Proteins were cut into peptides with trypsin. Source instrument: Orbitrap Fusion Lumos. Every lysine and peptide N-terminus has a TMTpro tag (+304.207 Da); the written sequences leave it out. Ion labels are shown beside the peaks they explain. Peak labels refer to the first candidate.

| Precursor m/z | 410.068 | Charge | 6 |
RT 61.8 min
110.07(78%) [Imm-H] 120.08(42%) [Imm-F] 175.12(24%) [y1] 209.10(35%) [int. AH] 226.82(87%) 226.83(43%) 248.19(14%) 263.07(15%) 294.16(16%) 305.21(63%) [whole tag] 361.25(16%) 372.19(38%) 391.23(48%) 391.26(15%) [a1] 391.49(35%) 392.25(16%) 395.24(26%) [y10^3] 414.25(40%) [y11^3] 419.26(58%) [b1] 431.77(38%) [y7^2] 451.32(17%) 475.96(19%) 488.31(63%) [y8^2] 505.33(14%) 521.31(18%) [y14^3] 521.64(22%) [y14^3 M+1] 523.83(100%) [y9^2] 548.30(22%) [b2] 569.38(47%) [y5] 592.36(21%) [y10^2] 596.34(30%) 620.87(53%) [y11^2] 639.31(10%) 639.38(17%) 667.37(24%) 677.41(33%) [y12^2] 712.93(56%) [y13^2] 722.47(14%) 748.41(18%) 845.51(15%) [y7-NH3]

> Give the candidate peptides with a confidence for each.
{"NEQFAHALGHALHRPAILR": "99%"}